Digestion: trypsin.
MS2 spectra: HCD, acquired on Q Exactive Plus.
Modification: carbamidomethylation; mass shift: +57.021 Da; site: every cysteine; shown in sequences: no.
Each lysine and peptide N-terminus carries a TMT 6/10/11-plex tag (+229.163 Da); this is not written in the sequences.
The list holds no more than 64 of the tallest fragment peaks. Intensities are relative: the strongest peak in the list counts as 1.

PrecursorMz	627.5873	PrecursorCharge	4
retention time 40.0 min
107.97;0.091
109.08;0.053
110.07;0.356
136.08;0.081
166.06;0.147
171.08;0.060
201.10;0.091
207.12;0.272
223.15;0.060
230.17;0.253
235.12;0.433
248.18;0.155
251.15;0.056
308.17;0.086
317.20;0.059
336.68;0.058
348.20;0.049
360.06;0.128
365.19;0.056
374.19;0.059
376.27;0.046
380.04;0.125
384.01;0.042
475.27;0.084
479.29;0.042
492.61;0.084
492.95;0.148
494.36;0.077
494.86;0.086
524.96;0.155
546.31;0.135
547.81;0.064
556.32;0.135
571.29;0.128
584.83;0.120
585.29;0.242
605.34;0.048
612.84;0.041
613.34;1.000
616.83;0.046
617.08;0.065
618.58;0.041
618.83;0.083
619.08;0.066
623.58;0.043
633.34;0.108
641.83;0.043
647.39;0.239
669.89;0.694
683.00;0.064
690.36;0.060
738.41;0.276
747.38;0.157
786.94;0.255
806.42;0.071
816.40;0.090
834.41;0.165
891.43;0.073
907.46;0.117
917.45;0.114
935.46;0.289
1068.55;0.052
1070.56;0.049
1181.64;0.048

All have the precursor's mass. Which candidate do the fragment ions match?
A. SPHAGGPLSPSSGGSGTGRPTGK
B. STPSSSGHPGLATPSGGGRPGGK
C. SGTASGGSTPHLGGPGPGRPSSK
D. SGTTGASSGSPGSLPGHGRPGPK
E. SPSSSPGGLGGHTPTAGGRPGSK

C

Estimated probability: 99%
Ions assigned: 110.07 (immonium H) | 207.12 (int(PH-28)) | 223.15 (y2-18^2) | 230.17 (whole tag) | 235.12 (int(PH)) | 251.15 (int(HL)) | 308.17 (int(HLG)) | 317.20 (b1) | 348.20 (int(PHL)) | 365.19 (int(HLGG)) | 376.27 (y1) | 475.27 (b3) | 479.29 (y7^2) | 492.61 (y13^3) | 492.95 (y13^3 isotope) | 524.96 (y14^3) | 546.31 (b4) | 547.81 (y9-17^2) | 556.32 (y9^2) | 584.83 (y10^2) | 585.29 (b11^2) | 605.34 (a5) | 613.34 (y11^2) | 633.34 (b5) | 641.83 (b12^2) | 647.39 (y4) | 669.89 (y12^2) | 690.36 (b6) | 738.41 (y13^2) | 747.38 (b7) | 786.94 (y14^2) | 806.42 (a8) | 816.40 (b8-18) | 834.41 (b8) | 907.46 (a9) | 917.45 (b9-18) | 935.46 (b9)